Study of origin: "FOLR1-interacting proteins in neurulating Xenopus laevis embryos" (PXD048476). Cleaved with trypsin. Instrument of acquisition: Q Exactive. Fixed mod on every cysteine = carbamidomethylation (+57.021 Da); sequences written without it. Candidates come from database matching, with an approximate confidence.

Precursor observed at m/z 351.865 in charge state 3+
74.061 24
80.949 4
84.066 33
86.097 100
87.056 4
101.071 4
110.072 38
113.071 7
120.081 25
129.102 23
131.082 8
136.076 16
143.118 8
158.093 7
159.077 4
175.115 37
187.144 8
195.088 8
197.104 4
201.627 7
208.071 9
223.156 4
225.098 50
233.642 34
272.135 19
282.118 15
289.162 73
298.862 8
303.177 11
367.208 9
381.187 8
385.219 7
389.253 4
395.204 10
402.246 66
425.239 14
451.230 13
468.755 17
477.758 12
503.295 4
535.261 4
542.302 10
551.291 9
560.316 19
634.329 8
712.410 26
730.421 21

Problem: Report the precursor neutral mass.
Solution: 1052.573 Da; that is (m/z − 1.00728) times 3.

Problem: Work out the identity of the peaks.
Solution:
imm. T 74.061
imm. L/I 86.097
imm. N 87.056
imm. H 110.072
GT-CO internal 131.082
y1-NH3+ 158.093
GT internal 159.077
HG internal 195.088
SH-CO internal 197.104
y3++ 201.627
SH internal 225.098
y2-NH3+ 272.135
SHG internal 282.118
y2+ 289.162
b4+ 381.187
y3-NH3+ 385.219
SHGL internal 395.204
y3+ 402.246
y8-H2O++ 425.239
y9-H2O++ 468.755
y9++ 477.758
y4+ 503.295
y5-H2O+ 542.302
b6+ 551.291
y5+ 560.316
b7-H2O+ 634.329
y7-H2O+ 712.410
y7+ 730.421

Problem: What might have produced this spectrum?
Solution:
1) VSHGLGTLNR	99%

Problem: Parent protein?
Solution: Peptidyl-prolyl cis-trans isomerase (LOC398596, Q7ZZW0), residues 134 to 143 (not unique: other genes encoding it, 1).

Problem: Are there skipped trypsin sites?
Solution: None present.